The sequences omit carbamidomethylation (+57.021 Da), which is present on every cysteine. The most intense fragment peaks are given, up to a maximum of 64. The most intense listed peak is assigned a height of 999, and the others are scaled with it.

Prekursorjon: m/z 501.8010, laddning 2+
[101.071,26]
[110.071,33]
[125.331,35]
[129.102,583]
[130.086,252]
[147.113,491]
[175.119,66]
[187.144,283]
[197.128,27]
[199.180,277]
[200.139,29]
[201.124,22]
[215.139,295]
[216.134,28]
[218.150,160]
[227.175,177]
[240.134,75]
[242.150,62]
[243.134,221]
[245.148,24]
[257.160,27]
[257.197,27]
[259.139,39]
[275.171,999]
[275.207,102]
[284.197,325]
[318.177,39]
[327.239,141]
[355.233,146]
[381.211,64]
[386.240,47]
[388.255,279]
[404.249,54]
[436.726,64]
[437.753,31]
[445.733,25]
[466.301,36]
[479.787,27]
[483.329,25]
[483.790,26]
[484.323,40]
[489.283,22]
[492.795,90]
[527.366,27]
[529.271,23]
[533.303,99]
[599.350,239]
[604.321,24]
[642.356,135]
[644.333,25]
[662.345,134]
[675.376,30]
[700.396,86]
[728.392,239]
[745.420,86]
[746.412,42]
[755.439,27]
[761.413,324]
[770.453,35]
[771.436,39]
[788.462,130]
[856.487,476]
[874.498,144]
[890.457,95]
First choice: TLLRDEKK
Probability: 0.99
Other possibilities: -
Theoretical neutral mass: 1001.5869 Da
Backbone bonds with an ion: 6 of 7
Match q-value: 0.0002
Protein match: Talin-1 (TLN1, Q9Y490)
Location: 150-157
Stretches of unproven order: T1-L2
Marked peaks: 129.102 (y1-H2O); 130.086 (y1-NH3); 147.113 (y1); 187.144 (a2); 197.128 (b2-H2O); 215.139 (b2); 257.197 (y2-H2O); 275.207 (y2); 386.240 (y3-H2O); 404.249 (y3); 484.323 (b4); 492.795 (precursor-H2O++); 529.271 (internal RDEK); 599.350 (b5); 675.376 (y5); 700.396 (a6); 728.392 (b6); 770.453 (y6-H2O); 771.436 (y6-NH3); 788.462 (y6); 856.487 (b7)

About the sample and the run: Material from Homo sapiens was analysed. Sample details: material: right atrium biopsy; clinical group: mitral valve regurgitation; fraction: 6. Digest: trypsin. Acquired on Q Exactive with HCD.